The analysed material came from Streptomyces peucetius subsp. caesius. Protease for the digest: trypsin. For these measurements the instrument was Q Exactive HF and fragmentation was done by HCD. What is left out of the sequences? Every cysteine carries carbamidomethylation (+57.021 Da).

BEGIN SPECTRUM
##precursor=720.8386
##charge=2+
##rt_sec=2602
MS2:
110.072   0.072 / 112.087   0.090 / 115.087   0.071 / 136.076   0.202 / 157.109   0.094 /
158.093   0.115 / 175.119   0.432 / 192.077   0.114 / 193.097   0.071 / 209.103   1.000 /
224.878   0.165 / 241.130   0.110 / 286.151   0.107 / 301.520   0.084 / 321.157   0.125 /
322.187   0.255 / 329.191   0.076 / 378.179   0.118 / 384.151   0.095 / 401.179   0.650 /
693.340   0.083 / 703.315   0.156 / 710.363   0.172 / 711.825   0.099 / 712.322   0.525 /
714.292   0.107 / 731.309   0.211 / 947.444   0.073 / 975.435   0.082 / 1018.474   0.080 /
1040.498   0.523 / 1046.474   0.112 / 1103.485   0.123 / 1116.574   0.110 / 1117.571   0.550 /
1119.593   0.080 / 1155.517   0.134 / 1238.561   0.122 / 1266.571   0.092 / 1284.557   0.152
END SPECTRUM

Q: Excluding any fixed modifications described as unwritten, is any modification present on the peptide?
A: No, none.

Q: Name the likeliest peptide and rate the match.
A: REDGSWPFAGYR - near certain

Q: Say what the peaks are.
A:
112.087 → imm. R-NH3
136.076 → imm. Y
157.109 → y1-H2O
158.093 → y1-NH3
175.119 → y1
286.151 → b2
321.157 → y2-NH3
378.179 → y3-NH3
384.151 → b3-NH3
401.179 → b3
693.340 → y6-NH3
703.315 → a6
710.363 → y6
711.825 → precursor-H2O²⁺
712.322 → precursor-NH3²⁺
714.292 → b6-NH3
731.309 → b6
947.444 → a8
975.435 → b8
1018.474 → a9
1040.498 → y9
1046.474 → b9
1103.485 → b10
1155.517 → y10
1238.561 → a11
1266.571 → b11
1284.557 → y11

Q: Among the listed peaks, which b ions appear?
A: b2, b3, b6, b8, b9, b10 and b11.

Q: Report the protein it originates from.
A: Type 1 glutamine amidotransferase domain-containing protein (OGH68_33940, A0ABY6IG60), residues 151 to 162.

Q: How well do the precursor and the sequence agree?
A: The theoretical value, m/z 720.8364, yields a relative error of +3.1 ppm.

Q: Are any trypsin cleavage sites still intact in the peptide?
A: 1 in total, after R1.